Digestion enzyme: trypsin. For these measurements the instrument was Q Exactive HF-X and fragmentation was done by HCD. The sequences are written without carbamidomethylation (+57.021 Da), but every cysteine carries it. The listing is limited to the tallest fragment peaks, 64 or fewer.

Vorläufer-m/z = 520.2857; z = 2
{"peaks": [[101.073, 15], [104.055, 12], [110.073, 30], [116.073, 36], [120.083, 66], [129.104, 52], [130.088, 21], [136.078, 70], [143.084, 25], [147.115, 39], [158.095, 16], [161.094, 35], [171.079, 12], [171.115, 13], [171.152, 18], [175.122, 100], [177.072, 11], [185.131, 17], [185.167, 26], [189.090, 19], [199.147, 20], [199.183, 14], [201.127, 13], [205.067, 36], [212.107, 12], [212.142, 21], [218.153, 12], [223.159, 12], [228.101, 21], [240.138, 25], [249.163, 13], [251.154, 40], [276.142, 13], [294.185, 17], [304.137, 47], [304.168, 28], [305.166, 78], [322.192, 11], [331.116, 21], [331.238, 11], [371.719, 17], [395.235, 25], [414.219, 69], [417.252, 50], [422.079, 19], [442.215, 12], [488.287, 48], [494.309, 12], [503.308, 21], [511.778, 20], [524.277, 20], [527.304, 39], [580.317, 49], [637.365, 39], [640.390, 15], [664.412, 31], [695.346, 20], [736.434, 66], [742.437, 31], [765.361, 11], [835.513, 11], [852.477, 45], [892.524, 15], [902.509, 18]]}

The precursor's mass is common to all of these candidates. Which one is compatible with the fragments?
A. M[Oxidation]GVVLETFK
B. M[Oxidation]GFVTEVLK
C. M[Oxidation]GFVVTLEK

Choice A (M[Oxidation]GVVLETFK). Tally of matched b and y ions: 9 for A, 3 for B and 3 for C.

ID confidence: 99%
Fragment matches: imm F = 120.08, y6 = 736.43, y1-H2O = 129.10, p-CH4SO 2+ = 488.29, b3 = 304.14, y5 = 637.37, y1 = 147.12, b2 = 205.07, b3-CH4SO = 240.14, y3 = 395.24, y1-NH3 = 130.09, y4 = 524.28, p-NH3 2+ = 511.78, y2 = 294.19, y8 = 892.52, a3 = 276.14, imm M = 104.06, a2 = 177.07